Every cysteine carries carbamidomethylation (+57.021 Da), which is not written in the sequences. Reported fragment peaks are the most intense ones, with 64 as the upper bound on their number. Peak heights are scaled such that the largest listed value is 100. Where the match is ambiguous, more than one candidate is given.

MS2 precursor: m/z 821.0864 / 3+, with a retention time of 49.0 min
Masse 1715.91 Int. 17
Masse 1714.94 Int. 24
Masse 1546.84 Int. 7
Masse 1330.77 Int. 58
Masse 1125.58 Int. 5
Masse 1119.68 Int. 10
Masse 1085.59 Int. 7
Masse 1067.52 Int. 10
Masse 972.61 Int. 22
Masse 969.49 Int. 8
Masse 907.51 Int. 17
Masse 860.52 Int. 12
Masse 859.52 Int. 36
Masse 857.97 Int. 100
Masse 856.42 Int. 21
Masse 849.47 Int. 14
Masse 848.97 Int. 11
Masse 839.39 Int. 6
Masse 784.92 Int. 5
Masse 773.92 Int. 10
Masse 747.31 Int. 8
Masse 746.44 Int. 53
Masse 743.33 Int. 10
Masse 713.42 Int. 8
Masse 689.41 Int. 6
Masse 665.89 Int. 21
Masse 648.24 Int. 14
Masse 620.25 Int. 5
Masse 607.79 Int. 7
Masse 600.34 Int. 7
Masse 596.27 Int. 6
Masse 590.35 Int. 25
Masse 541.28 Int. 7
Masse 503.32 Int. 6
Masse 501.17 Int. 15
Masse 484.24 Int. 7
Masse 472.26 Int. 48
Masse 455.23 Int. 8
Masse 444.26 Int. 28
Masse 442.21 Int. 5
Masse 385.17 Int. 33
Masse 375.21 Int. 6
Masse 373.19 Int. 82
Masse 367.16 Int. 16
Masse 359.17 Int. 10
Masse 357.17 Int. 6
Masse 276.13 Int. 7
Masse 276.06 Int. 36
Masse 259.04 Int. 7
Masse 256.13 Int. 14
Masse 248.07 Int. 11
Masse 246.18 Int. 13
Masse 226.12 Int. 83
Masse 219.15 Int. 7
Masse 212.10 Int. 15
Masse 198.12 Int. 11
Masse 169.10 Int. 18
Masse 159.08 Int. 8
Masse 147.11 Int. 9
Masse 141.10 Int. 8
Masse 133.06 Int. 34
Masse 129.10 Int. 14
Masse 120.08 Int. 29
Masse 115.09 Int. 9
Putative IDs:
- DCPQFVPASEPNFLLGVSKEVK (99%)
Molecular formula: C111H173N27O34S
Share of listed intensity explained: 78%
Backbone bonds with an ion: 15 of 21
Precursor neutral mass: 2460.237 Da
Fragment assignments: 120.08 = F immonium, 129.10 = y(1)-H2O, 141.10 = internal PA-CO, 147.11 = y(1), 159.08 = internal AS, 169.10 = internal PA, 198.12 = internal PQ-CO, 212.10 = internal PN, 226.12 = internal PQ, 246.18 = y(2), 248.07 = a(2), 256.13 = internal PAS, 276.06 = b(2), 276.13 = internal QF, 359.17 = internal PNF, 373.19 = internal PQF, 385.17 = internal PASE, 472.26 = internal PQFV, 501.17 = b(4), 503.32 = y(4), 590.35 = y(5), 596.27 = internal PASEPN, 620.25 = a(5), 648.24 = b(5), 665.89 = y(12)++, 689.41 = y(6), 746.44 = y(7), 747.31 = b(6), 773.92 = y(14)++, 848.97 = y(16)-H2O++, 849.47 = y(16)-NH3++, 857.97 = y(16)++, 859.52 = y(8), 907.51 = y(17)++, 972.61 = y(9), 1119.68 = y(10), 1330.77 = y(12), 1546.84 = y(14), 1714.94 = y(16)

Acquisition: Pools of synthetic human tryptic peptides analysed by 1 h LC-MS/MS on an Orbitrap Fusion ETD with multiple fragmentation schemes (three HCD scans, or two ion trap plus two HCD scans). Sample details: run type: standard. MS/MS fragmentation: HCD. These are synthetic peptides, not a digest.